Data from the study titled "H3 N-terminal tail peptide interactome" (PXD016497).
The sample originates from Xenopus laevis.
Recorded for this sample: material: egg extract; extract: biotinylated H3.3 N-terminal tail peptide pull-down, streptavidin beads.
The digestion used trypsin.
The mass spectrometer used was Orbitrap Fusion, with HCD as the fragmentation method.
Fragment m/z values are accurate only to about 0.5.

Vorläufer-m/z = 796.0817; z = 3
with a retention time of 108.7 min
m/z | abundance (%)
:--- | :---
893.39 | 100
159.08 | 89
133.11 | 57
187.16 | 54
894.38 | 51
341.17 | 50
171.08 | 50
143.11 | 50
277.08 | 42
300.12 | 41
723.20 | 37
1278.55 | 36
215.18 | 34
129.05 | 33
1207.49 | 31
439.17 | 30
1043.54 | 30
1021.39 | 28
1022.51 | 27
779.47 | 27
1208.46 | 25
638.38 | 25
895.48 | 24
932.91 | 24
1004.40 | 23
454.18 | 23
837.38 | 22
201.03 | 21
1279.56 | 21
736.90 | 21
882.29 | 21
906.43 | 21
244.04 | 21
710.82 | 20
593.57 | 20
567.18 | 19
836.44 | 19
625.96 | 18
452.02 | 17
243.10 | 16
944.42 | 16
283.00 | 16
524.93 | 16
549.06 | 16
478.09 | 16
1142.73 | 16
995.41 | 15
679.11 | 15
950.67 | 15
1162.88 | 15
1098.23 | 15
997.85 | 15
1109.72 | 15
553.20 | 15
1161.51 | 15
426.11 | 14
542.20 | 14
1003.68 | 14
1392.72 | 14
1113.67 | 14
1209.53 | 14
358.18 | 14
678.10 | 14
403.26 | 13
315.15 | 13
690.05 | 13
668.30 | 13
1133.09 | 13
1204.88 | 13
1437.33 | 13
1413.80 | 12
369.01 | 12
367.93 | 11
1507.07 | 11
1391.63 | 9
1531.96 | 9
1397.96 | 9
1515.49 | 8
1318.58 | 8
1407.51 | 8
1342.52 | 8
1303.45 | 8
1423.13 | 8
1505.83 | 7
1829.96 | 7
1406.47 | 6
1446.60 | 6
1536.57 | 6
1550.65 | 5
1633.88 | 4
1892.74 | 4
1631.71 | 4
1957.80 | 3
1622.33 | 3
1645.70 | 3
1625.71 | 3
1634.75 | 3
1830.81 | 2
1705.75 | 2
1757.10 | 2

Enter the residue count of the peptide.
Residues: 21.

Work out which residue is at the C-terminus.
Lysine [K].

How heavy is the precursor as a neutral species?
2385.223 Da, the result of (m/z minus 1.00728) times 3.

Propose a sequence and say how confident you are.
AVEIEPDQLLAWQGLGNLYEK
Conf.: near certain

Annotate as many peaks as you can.
mz,ion
893.39,y8
159.08,W immonium
894.38,y8 M+1
171.08,b2
143.11,a2
277.08,y4^2
300.12,b3
723.20,y6
1278.55,y11
129.05,y1-H2O
1207.49,y10
439.17,y3
1021.39,y9
1208.46,y10 M+1
1004.40,y9-NH3
1279.56,y11 M+1
882.29,b8
836.44,y7
995.41,b9
1161.51,b11-H2O
542.20,b5
1391.63,y12
1550.65,b14
1645.70,b15-H2O